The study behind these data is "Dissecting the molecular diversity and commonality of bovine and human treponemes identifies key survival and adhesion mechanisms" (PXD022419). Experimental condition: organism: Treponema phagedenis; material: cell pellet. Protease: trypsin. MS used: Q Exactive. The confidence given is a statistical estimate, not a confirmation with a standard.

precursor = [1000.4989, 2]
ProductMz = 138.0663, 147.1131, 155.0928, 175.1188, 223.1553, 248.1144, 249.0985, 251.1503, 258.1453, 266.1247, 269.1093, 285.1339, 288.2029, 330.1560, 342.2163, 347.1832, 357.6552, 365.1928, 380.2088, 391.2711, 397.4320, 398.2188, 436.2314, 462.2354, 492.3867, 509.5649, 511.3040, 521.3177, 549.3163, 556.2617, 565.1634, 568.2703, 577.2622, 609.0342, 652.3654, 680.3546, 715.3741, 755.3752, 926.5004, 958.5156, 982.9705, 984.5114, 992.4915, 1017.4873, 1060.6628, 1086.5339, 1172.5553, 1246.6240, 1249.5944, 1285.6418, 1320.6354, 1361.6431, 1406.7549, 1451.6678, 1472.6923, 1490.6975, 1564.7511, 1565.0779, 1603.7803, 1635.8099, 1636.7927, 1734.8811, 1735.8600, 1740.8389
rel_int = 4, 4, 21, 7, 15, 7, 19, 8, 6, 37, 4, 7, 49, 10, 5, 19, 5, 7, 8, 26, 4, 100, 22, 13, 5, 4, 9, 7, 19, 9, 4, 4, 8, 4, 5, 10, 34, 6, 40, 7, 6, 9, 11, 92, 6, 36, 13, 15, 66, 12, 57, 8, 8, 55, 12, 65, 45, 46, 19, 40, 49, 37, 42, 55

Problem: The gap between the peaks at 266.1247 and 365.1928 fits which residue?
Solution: The gap equals 99.0681 and corresponds to valine (V), which has a residue mass of 99.0684.

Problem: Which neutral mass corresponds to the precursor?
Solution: (m/z − 1.00728) × 2 = 1998.983 Da.

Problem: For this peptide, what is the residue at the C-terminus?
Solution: R, arginine.

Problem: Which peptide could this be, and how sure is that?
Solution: HQVALMAYC(+57.02)PLAQGGDLR
Estimated probability: 99%

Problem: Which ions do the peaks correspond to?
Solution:
y1 175.1188
b2-H2O 248.1144
b2-NH3 249.0985
b2 266.1247
y2 288.2029
b3-H2O 347.1832
b3 365.1928
b4 436.2314
a5 521.3177
b5 549.3163
b10-H2O++ 577.2622
b6 680.3546
y9 926.5004
y10 1086.5339
y11 1249.5944
y12 1320.6354
y13 1451.6678
y14 1564.7511
y15 1635.8099
y16 1734.8811
Apparently also in the isolation window: LFHIEDTKPELTDWEK [z=2] - y1 147.1131, b3 398.2188, y3 462.2354, b4 511.3040, b6 755.3752, b8 984.5114, y8 1017.4873, y10 1246.6240, y12 1490.6975, y13 1603.7803, y14 1740.8389